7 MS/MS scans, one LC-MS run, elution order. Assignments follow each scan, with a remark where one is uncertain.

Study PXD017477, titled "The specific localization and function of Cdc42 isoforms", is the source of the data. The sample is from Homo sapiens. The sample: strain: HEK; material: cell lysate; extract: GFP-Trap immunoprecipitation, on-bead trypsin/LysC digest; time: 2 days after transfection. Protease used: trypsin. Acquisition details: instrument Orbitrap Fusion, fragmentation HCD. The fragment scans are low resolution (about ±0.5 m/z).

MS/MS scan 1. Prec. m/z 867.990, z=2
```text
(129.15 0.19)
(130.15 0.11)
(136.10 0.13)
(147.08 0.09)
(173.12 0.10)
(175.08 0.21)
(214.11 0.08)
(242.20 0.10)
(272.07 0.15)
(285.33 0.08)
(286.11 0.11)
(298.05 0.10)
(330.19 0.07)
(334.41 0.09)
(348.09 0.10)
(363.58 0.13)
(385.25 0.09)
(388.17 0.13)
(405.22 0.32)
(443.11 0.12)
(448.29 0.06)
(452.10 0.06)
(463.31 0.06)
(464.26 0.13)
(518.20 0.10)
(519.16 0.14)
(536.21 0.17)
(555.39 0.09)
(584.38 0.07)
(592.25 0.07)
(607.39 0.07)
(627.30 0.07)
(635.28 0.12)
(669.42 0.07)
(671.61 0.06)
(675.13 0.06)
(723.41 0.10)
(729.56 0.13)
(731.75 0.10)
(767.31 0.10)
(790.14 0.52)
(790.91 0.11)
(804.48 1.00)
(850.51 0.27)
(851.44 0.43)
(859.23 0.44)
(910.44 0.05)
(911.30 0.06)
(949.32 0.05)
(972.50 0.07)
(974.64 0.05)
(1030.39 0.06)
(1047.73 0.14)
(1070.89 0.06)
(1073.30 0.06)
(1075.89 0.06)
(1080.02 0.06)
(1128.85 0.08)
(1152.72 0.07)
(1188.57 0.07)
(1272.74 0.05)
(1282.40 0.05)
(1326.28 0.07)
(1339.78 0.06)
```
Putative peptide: no peptide assigned
Observed mass: 1733.965 Da

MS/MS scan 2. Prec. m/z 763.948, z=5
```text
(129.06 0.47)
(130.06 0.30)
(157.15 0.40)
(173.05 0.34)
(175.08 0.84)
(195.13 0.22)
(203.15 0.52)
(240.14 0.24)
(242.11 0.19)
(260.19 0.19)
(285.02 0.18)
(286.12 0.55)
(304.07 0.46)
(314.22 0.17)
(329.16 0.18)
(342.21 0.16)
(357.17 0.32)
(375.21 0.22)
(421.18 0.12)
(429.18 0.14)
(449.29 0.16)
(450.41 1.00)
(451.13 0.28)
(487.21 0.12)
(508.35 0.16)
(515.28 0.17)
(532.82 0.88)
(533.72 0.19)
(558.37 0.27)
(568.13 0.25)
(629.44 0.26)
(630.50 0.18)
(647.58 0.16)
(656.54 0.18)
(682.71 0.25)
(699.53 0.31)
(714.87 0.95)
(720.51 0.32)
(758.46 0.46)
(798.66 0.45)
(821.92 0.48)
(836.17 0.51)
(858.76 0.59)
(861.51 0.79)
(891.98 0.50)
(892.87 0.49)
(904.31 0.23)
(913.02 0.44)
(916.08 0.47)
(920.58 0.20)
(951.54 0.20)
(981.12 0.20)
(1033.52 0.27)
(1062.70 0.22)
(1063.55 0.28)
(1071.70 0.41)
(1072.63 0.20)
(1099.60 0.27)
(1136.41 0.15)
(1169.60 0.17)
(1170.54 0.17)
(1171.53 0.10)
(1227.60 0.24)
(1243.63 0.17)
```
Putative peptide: SDTATGGESAGHATSSQEPSGCSDQRPAEDLNIRVER
How sure: good
Observed mass: 3814.704 Da
Marked peaks:
y1-H2O+: 157.15
y1+: 175.08
b2+: 203.15
b3-H2O+ or y2-H2O+: 286.12
y2+ or b3+: 304.07
b4-H2O+: 357.17
b4+: 375.21
y7++: 450.41
b6-H2O+: 515.28
y11++: 656.54
y19+++: 714.87
y13++: 798.66
y23+++: 858.76
b28+++ or y24+++: 891.98
y25+++: 916.08
y19-H2O++: 1062.70
y19++: 1071.70
y20++: 1136.41

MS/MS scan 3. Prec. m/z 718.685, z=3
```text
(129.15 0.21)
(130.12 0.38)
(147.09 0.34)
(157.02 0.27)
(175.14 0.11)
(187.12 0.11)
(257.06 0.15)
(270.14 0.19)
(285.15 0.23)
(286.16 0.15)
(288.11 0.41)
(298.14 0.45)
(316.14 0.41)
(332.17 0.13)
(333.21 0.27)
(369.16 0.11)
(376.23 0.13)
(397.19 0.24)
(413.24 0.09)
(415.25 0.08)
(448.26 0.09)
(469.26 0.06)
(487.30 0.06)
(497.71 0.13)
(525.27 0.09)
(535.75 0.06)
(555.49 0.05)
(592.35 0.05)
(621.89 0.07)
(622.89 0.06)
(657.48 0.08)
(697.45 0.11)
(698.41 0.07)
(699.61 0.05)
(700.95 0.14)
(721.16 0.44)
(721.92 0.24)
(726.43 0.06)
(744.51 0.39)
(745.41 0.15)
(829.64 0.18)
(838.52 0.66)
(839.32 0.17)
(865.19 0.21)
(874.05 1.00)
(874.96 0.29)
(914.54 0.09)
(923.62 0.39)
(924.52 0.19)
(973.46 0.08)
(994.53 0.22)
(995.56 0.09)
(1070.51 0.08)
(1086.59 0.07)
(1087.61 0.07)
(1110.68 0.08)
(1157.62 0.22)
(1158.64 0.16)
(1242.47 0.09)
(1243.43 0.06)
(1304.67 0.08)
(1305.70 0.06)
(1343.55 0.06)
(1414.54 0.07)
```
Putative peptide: no confident match
Observed mass: 2153.033 Da

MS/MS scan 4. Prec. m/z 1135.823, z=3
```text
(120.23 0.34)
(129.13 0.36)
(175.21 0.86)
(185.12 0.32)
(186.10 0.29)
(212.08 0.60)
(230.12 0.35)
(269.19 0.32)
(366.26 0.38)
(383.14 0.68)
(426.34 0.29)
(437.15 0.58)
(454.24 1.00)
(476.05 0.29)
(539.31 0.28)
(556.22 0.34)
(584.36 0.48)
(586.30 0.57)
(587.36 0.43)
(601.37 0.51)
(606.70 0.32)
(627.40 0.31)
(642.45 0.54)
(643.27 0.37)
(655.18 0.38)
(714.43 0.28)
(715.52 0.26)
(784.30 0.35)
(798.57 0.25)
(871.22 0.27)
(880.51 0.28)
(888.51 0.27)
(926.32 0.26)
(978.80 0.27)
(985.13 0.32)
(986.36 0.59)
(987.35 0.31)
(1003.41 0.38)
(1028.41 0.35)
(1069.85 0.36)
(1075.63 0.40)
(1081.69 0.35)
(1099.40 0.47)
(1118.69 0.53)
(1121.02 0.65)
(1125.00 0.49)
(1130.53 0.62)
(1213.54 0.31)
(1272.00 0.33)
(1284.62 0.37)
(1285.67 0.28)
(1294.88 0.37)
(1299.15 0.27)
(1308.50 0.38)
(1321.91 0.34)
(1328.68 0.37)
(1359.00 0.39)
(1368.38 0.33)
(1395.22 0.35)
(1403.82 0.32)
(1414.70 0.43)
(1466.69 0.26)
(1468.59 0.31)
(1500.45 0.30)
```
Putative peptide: unidentified
Observed mass: 3404.447 Da

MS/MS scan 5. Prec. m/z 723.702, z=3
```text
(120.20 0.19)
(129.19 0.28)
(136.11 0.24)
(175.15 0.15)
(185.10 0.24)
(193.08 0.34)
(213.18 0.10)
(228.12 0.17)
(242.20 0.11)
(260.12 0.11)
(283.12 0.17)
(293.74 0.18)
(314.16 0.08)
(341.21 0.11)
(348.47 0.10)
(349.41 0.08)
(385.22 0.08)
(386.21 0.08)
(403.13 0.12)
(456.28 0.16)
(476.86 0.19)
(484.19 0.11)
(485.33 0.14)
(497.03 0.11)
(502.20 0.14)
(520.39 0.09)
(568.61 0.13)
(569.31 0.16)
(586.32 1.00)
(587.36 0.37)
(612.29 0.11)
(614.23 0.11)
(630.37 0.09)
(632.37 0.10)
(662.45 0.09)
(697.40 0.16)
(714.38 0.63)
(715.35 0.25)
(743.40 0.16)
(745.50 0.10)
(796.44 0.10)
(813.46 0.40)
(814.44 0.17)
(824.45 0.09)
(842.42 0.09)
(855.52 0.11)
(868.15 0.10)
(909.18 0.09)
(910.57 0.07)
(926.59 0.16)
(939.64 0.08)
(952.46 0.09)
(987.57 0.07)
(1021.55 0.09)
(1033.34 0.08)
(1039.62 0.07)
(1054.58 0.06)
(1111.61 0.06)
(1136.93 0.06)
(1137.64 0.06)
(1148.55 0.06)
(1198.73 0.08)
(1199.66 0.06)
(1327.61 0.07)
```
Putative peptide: not identified
Observed mass: 2168.084 Da

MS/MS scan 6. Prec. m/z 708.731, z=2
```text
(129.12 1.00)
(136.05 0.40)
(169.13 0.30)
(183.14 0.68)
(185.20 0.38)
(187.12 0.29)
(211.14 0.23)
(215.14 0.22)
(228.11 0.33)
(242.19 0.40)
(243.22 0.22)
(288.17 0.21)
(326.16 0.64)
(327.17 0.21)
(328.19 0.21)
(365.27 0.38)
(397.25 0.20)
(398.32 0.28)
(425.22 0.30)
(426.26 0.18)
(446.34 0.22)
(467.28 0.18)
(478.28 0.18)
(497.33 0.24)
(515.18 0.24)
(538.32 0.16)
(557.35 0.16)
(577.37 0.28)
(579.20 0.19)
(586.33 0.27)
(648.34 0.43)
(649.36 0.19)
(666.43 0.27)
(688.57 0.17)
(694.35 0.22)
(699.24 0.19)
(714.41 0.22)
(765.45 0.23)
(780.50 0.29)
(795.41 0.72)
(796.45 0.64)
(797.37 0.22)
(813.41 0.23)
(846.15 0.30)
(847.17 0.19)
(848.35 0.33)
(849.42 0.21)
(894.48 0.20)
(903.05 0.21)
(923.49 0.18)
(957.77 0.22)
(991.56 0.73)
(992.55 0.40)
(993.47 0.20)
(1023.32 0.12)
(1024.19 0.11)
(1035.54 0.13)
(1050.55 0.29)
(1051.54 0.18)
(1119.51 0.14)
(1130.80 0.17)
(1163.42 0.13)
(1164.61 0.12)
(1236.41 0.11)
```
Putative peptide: unassigned
Observed mass: 1415.447 Da

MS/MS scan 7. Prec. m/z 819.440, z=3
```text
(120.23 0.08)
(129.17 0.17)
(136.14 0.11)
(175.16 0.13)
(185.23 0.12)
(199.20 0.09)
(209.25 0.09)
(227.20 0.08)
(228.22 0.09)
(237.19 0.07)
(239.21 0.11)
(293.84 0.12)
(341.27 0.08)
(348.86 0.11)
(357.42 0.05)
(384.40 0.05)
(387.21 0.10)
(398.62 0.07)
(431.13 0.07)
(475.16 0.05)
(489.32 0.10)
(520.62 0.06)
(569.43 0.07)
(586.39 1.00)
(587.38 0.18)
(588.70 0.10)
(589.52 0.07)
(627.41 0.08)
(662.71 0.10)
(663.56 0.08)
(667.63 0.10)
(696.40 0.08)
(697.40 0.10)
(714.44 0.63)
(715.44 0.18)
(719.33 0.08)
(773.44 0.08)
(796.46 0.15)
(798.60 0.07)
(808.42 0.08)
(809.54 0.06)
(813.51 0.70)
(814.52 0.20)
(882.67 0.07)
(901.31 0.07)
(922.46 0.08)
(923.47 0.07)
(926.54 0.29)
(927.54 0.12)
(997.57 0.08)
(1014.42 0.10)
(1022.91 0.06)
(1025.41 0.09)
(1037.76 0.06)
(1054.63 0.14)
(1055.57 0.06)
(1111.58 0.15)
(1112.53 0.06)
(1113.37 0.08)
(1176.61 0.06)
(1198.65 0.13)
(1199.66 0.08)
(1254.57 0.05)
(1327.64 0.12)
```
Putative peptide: unknown
Observed mass: 2455.298 Da